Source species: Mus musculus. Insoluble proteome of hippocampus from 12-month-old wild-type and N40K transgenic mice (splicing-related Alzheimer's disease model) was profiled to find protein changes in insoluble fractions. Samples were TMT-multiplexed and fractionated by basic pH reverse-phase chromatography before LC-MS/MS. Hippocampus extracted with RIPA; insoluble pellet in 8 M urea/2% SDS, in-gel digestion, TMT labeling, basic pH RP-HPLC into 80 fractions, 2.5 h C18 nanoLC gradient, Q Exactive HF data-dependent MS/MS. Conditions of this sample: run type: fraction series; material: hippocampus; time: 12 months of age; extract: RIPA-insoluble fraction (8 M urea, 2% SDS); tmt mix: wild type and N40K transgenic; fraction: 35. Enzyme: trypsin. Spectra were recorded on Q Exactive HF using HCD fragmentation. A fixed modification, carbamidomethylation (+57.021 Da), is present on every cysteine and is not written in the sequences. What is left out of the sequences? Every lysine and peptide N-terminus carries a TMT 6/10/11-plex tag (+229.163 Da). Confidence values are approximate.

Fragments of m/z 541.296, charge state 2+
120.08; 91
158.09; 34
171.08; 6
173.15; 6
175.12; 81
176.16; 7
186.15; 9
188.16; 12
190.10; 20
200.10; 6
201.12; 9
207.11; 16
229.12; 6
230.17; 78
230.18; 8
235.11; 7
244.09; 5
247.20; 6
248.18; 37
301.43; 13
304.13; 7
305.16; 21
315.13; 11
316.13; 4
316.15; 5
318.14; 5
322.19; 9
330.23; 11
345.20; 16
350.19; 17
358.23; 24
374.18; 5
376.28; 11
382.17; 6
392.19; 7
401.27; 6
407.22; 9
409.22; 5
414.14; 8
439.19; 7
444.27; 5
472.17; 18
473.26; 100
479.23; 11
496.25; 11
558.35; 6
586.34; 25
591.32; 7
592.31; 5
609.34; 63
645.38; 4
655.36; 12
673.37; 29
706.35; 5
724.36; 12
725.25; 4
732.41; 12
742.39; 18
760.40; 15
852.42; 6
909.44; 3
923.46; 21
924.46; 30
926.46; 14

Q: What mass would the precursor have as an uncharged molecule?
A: Subtract 1.00728 from the m/z and multiply the result by 2: 1080.577 Da.

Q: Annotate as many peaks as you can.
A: 175.12 is y1 +R; 322.19 is y2 +F; 409.22 is y3 +S; 496.25 is y4 +S; 609.34 is y5 +I; 724.36 is y6 +D; 358.23 is b1 +Q; 473.26 is b2 +D; 586.34 is b3 +I; 673.37 is b4 +S; 760.40 is b5 +S; 158.09 is y1-NH3; 305.16 is y2-NH3; 392.19 is y3-NH3; 479.23 is y4-NH3; 591.32 is y5-H2O; 592.31 is y5-NH3; 706.35 is y6-H2O; 655.36 is b4-H2O; 742.39 is b5-H2O; 330.23 is a1; 558.35 is a3; 645.38 is a4; 732.41 is a5; 201.12 is int(IS); 207.11 is int(SF-CO); 229.12 is int(DI); 235.11 is int(SF); 316.15 is int(DIS); 120.08 is immonium F; 230.17 is whole tag

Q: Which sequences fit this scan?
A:
#1 QDISSFR: very high